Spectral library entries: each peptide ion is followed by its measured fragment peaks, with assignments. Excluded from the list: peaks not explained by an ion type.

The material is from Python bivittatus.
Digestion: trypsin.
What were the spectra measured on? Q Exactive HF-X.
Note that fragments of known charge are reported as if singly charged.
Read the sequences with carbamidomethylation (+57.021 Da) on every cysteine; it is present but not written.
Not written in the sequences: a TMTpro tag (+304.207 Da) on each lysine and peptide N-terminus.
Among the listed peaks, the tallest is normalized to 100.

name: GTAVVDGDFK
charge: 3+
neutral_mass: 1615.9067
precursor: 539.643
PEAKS
- 120.081 (48) = F immonium
- 145.061 (4) = int DG-CO
- 171.149 (3) = int VV-CO
- 173.056 (9) = int DG
- 187.108 (4) = int VD-CO
- 199.144 (2) = int VV
- 215.103 (11) = int VD
- 272.124 (3) = int VDG
- 288.082 (10) = int DGD
- 305.214 (7) = cleaved tag
- 314.171 (2) = int VVD
- 362.236 (4) = b1
- 387.151 (4) = int VDGD
- 435.288 (2) = a2
- 445.273 (4) = b2-H2O
- 451.320 (73) = y1
- 463.283 (18) = b2
- 506.326 (10) = a3
- 516.310 (8) = b3-H2O
- 534.321 (100) = b3
- 598.389 (40) = y2
- 605.394 (16) = a4
- 615.380 (1) = b4-H2O
- 633.389 (91) = b4
- 695.405 (1) = y3-H2O
- 704.463 (1) = a5
- 713.415 (7) = y3
- 732.458 (10) = b5
- 752.427 (3) = y4-H2O
- 770.437 (11) = y4
- 847.485 (5) = b6
- 867.454 (3) = y5-H2O
- 885.464 (10) = y5
- 984.533 (1) = y6
- 1001.521 (2) = b8-H2O
- 1019.533 (6) = b8
Reliability: confident, 99%

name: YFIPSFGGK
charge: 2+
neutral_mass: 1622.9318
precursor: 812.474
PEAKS
- 120.081 (17) = F immonium
- 136.076 (9) = Y immonium
- 167.082 (3) = int PS-H2O
- 185.092 (3) = int PS
- 305.214 (23) = cleaved tag
- 440.283 (13) = a1
- 451.320 (24) = y1
- 468.278 (43) = b1
- 508.342 (8) = y2
- 565.363 (15) = y3
- 587.352 (12) = a2
- 615.346 (72) = b2
- 700.436 (17) = a3
- 712.432 (10) = y4
- 728.431 (56) = b3
- 799.464 (8) = y5
- 878.506 (5) = y6-H2O
- 896.516 (100) = y6
- 912.515 (3) = b5
- 1009.601 (10) = y7
- 1156.671 (6) = y8
Reliability: confident, 99%

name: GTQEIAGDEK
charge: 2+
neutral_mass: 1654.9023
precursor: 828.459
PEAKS
- 305.214 (7) = cleaved tag
- 362.236 (6) = b1
- 435.289 (2) = a2
- 451.320 (10) = y1
- 463.284 (5) = b2
- 562.349 (4) = y2-H2O
- 580.363 (17) = y2
- 591.342 (6) = b3
- 692.390 (4) = a4
- 695.390 (3) = y3
- 720.385 (21) = b4
- 752.411 (14) = y4
- 805.477 (3) = a5
- 823.449 (16) = y5
- 833.470 (16) = b5
- 904.506 (12) = b6
- 936.533 (8) = y6
- 961.527 (3) = b7
- 1065.576 (4) = y7
- 1076.555 (15) = b8
- 1176.605 (2) = y8-NH3
- 1193.637 (1) = y8
- 1205.597 (5) = b9
- 1294.681 (2) = y9
- 1655.910 (100) = precursor
Reliability: confident, 99%

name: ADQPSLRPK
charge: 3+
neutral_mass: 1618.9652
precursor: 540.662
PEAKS
- 112.087 (6) = R-NH3 immonium
- 305.214 (13) = cleaved tag
- 376.251 (9) = b1
- 451.319 (13) = y1
- 491.278 (50) = b2
- 548.372 (45) = y2
- 556.349 (13) = y7-H2O++
- 619.337 (26) = b3
- 687.446 (7) = y3-NH3
- 803.422 (5) = b5
- 1001.642 (27) = y6
- 1072.604 (10) = b7
- 1112.676 (19) = y7-NH3
- 1129.700 (64) = y7
- 1244.724 (8) = y8
- 1619.971 (100) = precursor
Reliability: confident, 99%